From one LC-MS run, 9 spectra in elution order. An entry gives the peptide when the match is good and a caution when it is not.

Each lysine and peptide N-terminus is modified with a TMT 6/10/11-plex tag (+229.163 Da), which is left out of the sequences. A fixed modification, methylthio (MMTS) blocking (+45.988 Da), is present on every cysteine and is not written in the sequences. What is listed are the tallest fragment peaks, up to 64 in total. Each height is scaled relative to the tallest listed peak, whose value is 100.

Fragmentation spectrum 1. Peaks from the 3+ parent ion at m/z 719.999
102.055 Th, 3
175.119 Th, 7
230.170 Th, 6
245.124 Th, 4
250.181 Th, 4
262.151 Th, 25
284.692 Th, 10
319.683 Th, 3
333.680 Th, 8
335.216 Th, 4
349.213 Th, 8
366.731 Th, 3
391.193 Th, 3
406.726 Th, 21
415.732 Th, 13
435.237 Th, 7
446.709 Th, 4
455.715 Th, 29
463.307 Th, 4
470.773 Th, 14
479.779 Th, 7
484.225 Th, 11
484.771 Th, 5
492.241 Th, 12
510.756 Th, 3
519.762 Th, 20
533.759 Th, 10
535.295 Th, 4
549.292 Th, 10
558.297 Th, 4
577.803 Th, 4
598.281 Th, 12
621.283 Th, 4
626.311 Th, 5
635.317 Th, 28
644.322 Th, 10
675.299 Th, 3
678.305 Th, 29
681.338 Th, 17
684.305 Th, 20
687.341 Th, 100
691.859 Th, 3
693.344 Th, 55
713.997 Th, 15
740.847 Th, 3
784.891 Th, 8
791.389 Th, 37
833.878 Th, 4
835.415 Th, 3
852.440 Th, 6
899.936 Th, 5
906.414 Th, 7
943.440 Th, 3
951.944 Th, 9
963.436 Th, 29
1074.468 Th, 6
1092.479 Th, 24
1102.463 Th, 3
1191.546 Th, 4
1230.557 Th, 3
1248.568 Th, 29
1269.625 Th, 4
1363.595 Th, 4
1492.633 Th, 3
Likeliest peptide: LRS[+79.9663]EDGVEGDLGETQSR isolated at M+1
Certainty: 70%
Fragment assignments: {"y1": 175.119, "y2": 262.151, "b2²⁺": 250.181, "b3²⁺": 333.680, "b5²⁺": 455.715, "b6²⁺": 484.225, "b7²⁺": 533.759, "b8²⁺": 598.281, "b10²⁺": 684.305, "b11²⁺": 740.847, "b13²⁺": 833.878, "y2-NH3": 245.124, "y10-NH3": 1074.468, "y12-NH3": 1230.557, "b3-H3PO4²⁺": 284.692, "b4-H3PO4²⁺": 349.213, "b5-H3PO4²⁺": 406.726, "b5-H2O²⁺": 446.709, "b6-H3PO4²⁺": 435.237, "b7-H3PO4²⁺": 484.771, "b8-H3PO4²⁺": 549.292, "b9-H3PO4²⁺": 577.803, "b10-H3PO4": 1269.625, "b10-H3PO4²⁺": 635.317, "b10-H2O²⁺": 675.299, "b11-H3PO4²⁺": 691.859, "b13-H3PO4²⁺": 784.891, "b14-H3PO4²⁺": 835.415, "p-NH3³⁺": 713.997, "immonium E": 102.055, "tag ion": 230.170}

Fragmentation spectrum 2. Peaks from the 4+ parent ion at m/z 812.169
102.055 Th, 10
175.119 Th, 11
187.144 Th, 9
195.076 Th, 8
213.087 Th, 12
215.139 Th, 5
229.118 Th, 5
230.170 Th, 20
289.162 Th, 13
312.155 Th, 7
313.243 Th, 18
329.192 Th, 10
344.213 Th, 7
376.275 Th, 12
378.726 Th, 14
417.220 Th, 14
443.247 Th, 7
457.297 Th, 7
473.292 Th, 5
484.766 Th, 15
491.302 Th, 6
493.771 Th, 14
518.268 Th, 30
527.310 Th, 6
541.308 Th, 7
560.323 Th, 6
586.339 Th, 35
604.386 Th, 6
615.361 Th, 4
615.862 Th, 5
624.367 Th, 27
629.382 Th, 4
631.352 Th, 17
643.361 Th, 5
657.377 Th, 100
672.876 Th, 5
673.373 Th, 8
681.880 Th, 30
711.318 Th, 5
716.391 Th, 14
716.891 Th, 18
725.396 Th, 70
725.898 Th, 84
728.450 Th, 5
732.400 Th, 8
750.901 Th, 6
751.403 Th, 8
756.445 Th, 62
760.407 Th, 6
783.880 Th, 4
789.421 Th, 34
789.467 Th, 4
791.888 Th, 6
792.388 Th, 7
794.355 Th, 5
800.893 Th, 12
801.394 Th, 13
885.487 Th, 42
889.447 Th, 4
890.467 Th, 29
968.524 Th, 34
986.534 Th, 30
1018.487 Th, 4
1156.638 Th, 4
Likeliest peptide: NLEAVETLGSTSTICSDKTGTLTQNR isolated at M+2
Certainty: 99%
Order taken from the database: L8-G9, S10-C15
Fragment assignments: {"y1": 175.119, "y2": 289.162, "y3": 417.220, "y4": 518.268, "y5": 631.352, "y6": 732.400, "y7": 789.421, "y8": 890.467, "y9²⁺": 624.367, "y10²⁺": 681.880, "y11²⁺": 725.396, "b1": 344.213, "b2": 457.297, "b3": 586.339, "b4": 657.377, "b5": 756.445, "b6": 885.487, "b7": 986.534, "b9": 1156.638, "y9-H2O²⁺": 615.361, "y10-H2O²⁺": 672.876, "y10-NH3²⁺": 673.373, "y11-H2O²⁺": 716.391, "b7-H2O": 968.524, "a4": 629.382, "a5": 728.450, "internal TL-CO": 187.144, "internal TL": 215.139, "internal VE": 229.118, "internal VETL": 443.247, "internal DK": 473.292, "internal SDK": 560.323, "immonium E": 102.055, "tag ion": 230.170, "y9-H2O²⁺ iso1": 615.862, "y11-H2O²⁺ iso1": 716.891, "y11²⁺ iso1": 725.898}

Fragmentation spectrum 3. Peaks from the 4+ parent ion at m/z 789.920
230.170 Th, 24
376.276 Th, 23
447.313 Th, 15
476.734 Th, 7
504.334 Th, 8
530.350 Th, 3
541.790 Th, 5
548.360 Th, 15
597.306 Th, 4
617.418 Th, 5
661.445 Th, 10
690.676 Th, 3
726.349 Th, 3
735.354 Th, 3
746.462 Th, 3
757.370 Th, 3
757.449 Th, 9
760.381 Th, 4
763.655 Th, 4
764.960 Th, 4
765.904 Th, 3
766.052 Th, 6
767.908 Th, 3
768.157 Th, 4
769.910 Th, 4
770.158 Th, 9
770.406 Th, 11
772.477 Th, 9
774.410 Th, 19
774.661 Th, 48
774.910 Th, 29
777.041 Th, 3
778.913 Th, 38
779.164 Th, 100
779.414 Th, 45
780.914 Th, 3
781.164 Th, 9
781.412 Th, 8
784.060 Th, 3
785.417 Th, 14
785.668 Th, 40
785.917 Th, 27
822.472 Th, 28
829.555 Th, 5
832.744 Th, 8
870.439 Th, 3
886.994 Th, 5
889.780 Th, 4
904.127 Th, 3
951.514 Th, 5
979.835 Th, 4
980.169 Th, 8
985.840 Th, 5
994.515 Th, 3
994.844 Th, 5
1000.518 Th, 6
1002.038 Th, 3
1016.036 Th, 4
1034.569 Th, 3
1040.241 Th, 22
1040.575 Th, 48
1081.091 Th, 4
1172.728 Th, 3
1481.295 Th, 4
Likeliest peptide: IKELTERAEDEEEINAELTAK with a potassium ion in place of a proton (+37.956 Da) (unlocalised)
Certainty: 90%
Fragment assignments: {"y1": 376.276, "y2": 447.313, "y3": 548.360, "y4": 661.445, "y11²⁺": 757.370, "b3": 829.555, "b6": 1172.728, "b9²⁺": 764.960, "b10²⁺": 822.472, "b11²⁺": 886.994, "b12²⁺": 951.514, "b13²⁺": 1016.036, "b17³⁺": 832.744, "b18³⁺": 870.439, "b19³⁺": 904.127, "y3-H2O": 530.350, "p-H2O⁴⁺": 785.417, "p-NH3⁴⁺": 785.668, "tag ion": 230.170, "p-NH3⁴⁺ iso1": 785.917}

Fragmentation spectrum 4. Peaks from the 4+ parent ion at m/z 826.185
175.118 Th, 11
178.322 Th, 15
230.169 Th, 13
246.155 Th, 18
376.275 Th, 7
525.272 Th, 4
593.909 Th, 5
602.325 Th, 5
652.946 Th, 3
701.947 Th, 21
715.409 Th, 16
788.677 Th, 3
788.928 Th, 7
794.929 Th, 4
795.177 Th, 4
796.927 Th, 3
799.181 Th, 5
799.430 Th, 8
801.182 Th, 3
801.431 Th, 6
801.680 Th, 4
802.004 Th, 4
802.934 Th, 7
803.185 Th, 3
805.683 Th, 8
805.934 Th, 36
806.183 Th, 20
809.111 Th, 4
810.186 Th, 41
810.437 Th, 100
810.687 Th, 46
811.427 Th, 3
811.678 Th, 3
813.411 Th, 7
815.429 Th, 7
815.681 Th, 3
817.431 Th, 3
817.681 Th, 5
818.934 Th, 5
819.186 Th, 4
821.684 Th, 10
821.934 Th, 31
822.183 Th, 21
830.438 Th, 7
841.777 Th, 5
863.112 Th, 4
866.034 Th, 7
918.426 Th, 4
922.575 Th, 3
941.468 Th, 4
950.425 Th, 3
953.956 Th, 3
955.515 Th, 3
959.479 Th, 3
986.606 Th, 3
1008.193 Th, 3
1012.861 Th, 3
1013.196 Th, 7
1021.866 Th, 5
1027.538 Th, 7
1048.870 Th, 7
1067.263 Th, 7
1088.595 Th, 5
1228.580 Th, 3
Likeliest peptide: KKLETDISQIQGEM[+15.9949]EDIVQEAR and a calcium ion in place of two protons (+37.947 Da), position not fixed by the fragments
Certainty: 90%
Fragment assignments: {"y1": 175.118, "y2": 246.155, "y5": 602.325, "y6": 715.409, "y7": 830.438, "y16²⁺": 950.425, "b4²⁺": 593.909, "b6²⁺": 701.947, "b8²⁺": 802.004, "b9²⁺": 866.034, "b10²⁺": 922.575, "b11²⁺": 986.606, "b16³⁺": 863.112, "y7-NH3": 813.411, "y16-CH4SO²⁺": 918.426, "p-CH4SO⁴⁺": 810.186, "p-H2O⁴⁺": 821.684, "p-NH3⁴⁺": 821.934, "tag ion": 230.169, "p-CH4SO⁴⁺ iso1": 810.437, "p-CH4SO⁴⁺ iso2": 810.687, "p-NH3⁴⁺ iso1": 822.183}

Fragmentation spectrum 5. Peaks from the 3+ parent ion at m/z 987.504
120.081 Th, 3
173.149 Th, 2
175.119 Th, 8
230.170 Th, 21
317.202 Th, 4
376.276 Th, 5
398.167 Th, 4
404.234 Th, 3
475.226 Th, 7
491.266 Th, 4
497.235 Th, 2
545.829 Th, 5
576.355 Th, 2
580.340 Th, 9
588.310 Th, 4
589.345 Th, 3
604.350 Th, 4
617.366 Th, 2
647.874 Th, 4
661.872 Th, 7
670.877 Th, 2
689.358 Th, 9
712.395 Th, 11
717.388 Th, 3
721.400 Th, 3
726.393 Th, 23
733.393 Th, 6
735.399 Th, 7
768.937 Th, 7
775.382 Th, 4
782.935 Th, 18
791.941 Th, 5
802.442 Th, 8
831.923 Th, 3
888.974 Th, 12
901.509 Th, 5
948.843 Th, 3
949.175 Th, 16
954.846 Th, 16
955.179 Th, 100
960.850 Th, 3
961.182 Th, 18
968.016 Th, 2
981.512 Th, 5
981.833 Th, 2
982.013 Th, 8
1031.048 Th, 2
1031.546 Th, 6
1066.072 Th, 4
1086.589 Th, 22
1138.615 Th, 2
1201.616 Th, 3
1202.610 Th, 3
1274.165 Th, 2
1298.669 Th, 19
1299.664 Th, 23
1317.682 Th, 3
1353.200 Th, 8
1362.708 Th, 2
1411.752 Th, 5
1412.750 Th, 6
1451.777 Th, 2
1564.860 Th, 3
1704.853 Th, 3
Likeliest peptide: SSSLEKS[+79.9663]YELPDGQVITIGNER
Certainty: 99%
Specificity: one end was not made by the enzyme
Order taken from the database: S7-E9, G13-Q14, G19-E21
Fragment assignments: {"y1": 175.119, "y4": 475.226, "y5": 588.310, "y6": 689.358, "y7": 802.442, "y8": 901.509, "y10": 1086.589, "y11": 1201.616, "y12": 1298.669, "y13": 1411.752, "b1": 317.202, "b2": 404.234, "b3": 491.266, "b4": 604.350, "b5": 733.393, "b6²⁺": 545.829, "b9²⁺": 775.382, "b10²⁺": 831.923, "b7-H3PO4²⁺": 580.340, "b8-H3PO4²⁺": 661.872, "b9-H3PO4": 1451.777, "b9-H3PO4²⁺": 726.393, "b10-H3PO4": 1564.860, "b10-H3PO4²⁺": 782.935, "b12-H3PO4²⁺": 888.974, "b15-H3PO4²⁺": 1031.048, "a4": 576.355, "p-H3PO4³⁺": 954.846, "p-NH3³⁺": 981.833, "internal PDGQ": 398.167, "internal PDGQV": 497.235, "tag ion": 230.170, "y11 iso1": 1202.610, "y12 iso1": 1299.664, "y13 iso1": 1412.750}

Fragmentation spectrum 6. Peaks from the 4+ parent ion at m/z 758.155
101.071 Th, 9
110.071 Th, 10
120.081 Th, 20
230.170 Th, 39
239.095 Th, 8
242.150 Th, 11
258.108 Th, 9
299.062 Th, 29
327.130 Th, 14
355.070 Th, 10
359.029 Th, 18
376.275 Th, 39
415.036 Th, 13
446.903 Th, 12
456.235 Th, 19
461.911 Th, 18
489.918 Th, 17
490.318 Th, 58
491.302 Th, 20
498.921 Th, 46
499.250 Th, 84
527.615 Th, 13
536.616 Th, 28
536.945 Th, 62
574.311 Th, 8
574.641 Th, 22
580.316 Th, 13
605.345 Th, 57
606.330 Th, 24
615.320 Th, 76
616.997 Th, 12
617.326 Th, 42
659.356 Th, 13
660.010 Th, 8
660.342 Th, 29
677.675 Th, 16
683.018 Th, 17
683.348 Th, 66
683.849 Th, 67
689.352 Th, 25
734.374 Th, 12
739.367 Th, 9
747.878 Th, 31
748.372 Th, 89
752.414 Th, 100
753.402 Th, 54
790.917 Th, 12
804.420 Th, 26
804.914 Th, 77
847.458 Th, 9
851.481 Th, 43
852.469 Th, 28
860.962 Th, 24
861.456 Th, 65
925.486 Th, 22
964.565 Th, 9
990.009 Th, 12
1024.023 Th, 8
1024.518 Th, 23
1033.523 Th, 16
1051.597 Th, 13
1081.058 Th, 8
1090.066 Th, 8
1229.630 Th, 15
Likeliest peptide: SNIDRLEGDHQ[+0.9840]LLQESLVFDNK
Certainty: 90%
Alternative assignments: SNIDRLEGDHQLLQ[+0.9840]ESLVFDNK (10%)
Localization is not certain.
Order taken from the database: S1-D4, R5-D9
Fragment assignments, taking the likeliest candidate: {"y1": 376.275, "y2": 490.318, "y3": 605.345, "y4": 752.414, "y5": 851.481, "y6": 964.565, "y7": 1051.597, "b4": 659.356, "b9": 1229.630, "b9²⁺": 615.320, "b10²⁺": 683.849, "b10³⁺": 456.235, "b11²⁺": 748.372, "b11³⁺": 499.250, "b12²⁺": 804.914, "b12³⁺": 536.945, "b13²⁺": 861.456, "b13³⁺": 574.641, "b14²⁺": 925.486, "b14³⁺": 617.326, "b15²⁺": 990.009, "b15³⁺": 660.342, "b16²⁺": 1033.523, "b16³⁺": 689.352, "b17²⁺": 1090.066, "b11-H2O²⁺": 739.367, "b16-H2O²⁺": 1024.518, "b17-H2O²⁺": 1081.058, "internal LQ": 242.150, "internal QE": 258.108, "immonium Q": 101.071, "immonium H": 110.071, "immonium F": 120.081, "tag ion": 230.170}

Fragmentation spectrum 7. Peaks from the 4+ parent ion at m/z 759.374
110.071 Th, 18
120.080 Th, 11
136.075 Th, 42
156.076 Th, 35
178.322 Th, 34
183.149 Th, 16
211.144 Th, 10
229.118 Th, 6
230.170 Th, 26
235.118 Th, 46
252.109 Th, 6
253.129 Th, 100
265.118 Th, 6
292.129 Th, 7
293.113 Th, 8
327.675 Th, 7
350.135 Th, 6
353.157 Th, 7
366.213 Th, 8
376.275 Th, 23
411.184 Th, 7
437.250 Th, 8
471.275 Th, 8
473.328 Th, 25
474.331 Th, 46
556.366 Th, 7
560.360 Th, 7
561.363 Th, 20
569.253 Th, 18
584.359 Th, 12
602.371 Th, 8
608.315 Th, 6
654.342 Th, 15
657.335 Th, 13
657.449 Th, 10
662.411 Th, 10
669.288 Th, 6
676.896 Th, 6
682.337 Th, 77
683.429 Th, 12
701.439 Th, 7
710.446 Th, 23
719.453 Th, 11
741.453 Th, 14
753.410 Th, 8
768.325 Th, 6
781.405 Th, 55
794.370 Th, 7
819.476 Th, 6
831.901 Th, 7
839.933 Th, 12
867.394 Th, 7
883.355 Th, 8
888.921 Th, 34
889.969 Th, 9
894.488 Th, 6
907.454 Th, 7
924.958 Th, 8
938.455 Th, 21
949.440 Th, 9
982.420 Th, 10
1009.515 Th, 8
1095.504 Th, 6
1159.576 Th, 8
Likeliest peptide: T[+79.9663]TGIVLDSGDGVTHNVPIYEGYALPH
Certainty: 65%
Alternative assignments: TT[+79.9663]GIVLDSGDGVTHNVPIYEGYALPH (30%)
Localization is not certain.
Fragment assignments, taking the likeliest candidate: {"y1": 156.076, "y2": 253.129, "y3": 366.213, "y4": 437.250, "y6": 657.335, "y8": 949.440, "y10": 1159.576, "b1": 411.184, "b3": 569.253, "b4": 682.337, "b5": 781.405, "b6": 894.488, "b7": 1009.515, "b14²⁺": 831.901, "b15²⁺": 888.921, "b16²⁺": 938.455, "y2-H2O": 235.118, "b3-H3PO4": 471.275, "b4-H3PO4": 584.359, "b5-H3PO4": 683.429, "b15-H3PO4²⁺": 839.933, "a4": 654.342, "a5": 753.410, "internal PI-CO": 183.149, "internal PI": 211.144, "internal LD": 229.118, "internal HN": 252.109, "internal YE-CO": 265.118, "internal GYA": 292.129, "internal YE": 293.113, "internal YEG": 350.135, "internal THN": 353.157, "immonium H": 110.071, "immonium Y": 136.075, "tag ion": 230.170}

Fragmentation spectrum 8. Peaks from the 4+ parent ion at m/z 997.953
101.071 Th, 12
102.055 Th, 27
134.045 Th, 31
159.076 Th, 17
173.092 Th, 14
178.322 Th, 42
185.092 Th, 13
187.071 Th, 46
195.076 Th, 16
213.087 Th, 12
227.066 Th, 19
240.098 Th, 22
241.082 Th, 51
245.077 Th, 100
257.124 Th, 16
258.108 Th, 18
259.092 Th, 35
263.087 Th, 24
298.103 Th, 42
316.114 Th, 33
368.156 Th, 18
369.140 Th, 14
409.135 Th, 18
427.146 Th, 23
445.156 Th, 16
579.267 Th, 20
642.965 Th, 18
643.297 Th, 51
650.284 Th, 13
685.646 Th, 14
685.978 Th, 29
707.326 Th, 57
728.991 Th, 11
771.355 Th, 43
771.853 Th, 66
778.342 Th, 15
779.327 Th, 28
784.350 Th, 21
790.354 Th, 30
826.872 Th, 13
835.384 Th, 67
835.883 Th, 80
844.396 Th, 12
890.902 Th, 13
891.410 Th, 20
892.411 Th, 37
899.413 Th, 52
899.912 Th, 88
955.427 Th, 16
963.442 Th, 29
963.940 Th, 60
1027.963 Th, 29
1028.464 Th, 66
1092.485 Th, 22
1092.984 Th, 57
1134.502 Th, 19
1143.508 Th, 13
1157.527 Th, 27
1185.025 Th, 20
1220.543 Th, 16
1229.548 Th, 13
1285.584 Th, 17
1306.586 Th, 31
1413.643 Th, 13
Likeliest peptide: AACEQ[+0.9840]LHQQQQQQQEETTAATLLLQGEEEGEED
Certainty: 85%
Order taken from the database: A1-E4, H7-Q8, T17-E31
Fragment assignments: {"y1": 134.045, "y2": 263.087, "b4": 650.284, "b5": 779.327, "b6": 892.411, "b8": 1157.527, "b8²⁺": 579.267, "b9": 1285.584, "b9²⁺": 643.297, "b10": 1413.643, "b10²⁺": 707.326, "b11²⁺": 771.355, "b12²⁺": 835.384, "b13²⁺": 899.413, "b14²⁺": 963.442, "b15²⁺": 1027.963, "b16²⁺": 1092.485, "y2-H2O": 245.077, "b12-NH3²⁺": 826.872, "b13-NH3²⁺": 890.902, "b17-NH3²⁺": 1134.502, "b18-NH3²⁺": 1185.025, "b19-NH3²⁺": 1220.543, "b21-NH3²⁺": 1306.586, "internal GE-CO": 159.076, "internal TA": 173.092, "internal GE": 187.071, "internal QE-H2O": 240.098, "internal EQ[+0.9840]-H2O": 241.082, "internal QQ": 257.124, "internal QE": 258.108, "internal EQ[+0.9840]": 259.092, "internal GEE-H2O": 298.103, "internal GEE": 316.114, "internal GEEE": 445.156, "immonium Q": 101.071, "immonium E": 102.055, "b11²⁺ iso1": 771.853, "b12²⁺ iso1": 835.883, "b13-NH3²⁺ iso1": 891.410, "b13²⁺ iso1": 899.912, "b14²⁺ iso1": 963.940, "b15²⁺ iso1": 1028.464, "b16²⁺ iso1": 1092.984}

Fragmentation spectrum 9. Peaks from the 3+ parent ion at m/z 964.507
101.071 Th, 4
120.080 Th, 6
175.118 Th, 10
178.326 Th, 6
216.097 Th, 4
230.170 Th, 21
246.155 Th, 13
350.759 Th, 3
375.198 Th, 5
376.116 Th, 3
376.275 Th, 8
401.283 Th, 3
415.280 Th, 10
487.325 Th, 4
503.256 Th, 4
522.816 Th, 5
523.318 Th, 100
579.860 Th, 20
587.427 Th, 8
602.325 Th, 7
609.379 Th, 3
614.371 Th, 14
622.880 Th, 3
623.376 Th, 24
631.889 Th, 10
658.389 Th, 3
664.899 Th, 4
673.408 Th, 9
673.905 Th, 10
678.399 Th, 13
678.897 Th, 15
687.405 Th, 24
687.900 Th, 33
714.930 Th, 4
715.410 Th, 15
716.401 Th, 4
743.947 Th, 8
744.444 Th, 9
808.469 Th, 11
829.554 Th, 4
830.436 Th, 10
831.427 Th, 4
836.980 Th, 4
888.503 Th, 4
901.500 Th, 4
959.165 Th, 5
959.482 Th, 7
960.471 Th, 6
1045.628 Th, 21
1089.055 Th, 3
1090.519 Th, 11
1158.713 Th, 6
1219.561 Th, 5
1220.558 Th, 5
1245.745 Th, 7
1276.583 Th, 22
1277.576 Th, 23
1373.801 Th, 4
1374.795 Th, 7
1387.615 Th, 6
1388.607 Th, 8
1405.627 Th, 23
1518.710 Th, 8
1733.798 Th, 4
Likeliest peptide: KLETDISQIQ[+0.9840]GEMEDIVQEAR
Certainty: 99%
Order taken from the database: T4-D5
Fragment assignments: {"y1": 175.118, "y2": 246.155, "y3": 375.198, "y4": 503.256, "y5": 602.325, "y6": 715.410, "y7": 830.436, "y8": 959.482, "y9": 1090.519, "y10": 1219.561, "y11": 1276.583, "y12": 1405.627, "y13": 1518.710, "y15": 1733.798, "b1": 587.427, "b2²⁺": 350.759, "b3": 829.554, "b3²⁺": 415.280, "b5": 1045.628, "b5²⁺": 523.318, "b6": 1158.713, "b6²⁺": 579.860, "b7": 1245.745, "b7²⁺": 623.376, "b8": 1373.801, "b8²⁺": 687.405, "b9²⁺": 743.947, "b10²⁺": 808.469, "b11²⁺": 836.980, "b12²⁺": 901.500, "b15²⁺": 1089.055, "y12-H2O": 1387.615, "y12-NH3": 1388.607, "b7-H2O²⁺": 614.371, "b8-H2O²⁺": 678.399, "b8-NH3²⁺": 678.897, "internal SQ": 216.097, "internal MED": 376.116, "immonium Q": 101.071, "tag ion": 230.170, "b8²⁺ iso1": 687.900, "b9²⁺ iso1": 744.444, "y10 iso1": 1220.558, "y11 iso1": 1277.576, "b8 iso1": 1374.795}

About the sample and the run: The sample under study is from Mus musculus. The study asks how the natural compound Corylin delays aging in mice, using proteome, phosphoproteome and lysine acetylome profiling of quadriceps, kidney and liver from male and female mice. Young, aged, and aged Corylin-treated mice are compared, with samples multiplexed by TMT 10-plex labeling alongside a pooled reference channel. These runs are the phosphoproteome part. Sample details: strain: C57BL/6J; material: quadriceps muscle; extract: TiO2 phosphopeptide enrichment (acetyl-lysine flow-through); sex: female; mixed groups: young, aged, aged + Corylin, pooled reference. The proteins underwent trypsin digestion. What were the spectra measured on? Orbitrap Fusion Lumos.